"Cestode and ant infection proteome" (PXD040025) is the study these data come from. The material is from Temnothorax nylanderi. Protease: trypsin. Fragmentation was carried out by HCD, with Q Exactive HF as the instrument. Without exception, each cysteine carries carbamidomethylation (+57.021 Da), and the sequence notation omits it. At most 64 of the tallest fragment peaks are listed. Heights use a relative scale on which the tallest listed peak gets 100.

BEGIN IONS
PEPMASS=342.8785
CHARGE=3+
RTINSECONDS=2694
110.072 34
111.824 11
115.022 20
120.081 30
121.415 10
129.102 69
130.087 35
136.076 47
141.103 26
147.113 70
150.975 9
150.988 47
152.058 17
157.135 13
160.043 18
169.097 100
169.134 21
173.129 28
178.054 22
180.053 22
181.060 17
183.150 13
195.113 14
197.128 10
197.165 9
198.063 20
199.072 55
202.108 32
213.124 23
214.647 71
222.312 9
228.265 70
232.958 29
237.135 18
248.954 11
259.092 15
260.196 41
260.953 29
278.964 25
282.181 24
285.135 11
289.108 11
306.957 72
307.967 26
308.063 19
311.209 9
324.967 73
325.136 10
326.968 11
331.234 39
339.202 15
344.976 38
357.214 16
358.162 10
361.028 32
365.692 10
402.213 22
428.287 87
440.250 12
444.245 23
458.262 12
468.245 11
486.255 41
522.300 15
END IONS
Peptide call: KVEEIPAIK (0.60) or KVEELPAIK (0.35)
Leucine and isoleucine cannot be told apart here.
Observed mass: 1025.614 Da
Peak identities for the first candidate: y4 = 428.287 | y4^2 = 214.647 | y1 = 147.113 | y1-H2O = 129.102 | y2 = 260.196 | b4 = 486.255 | y3 = 331.234 | y1-NH3 = 130.087 | internal IPA = 282.181 | b3 = 357.214 | b3-H2O = 339.202 | a4 = 458.262 | b4-H2O = 468.245 | internal VEE = 358.162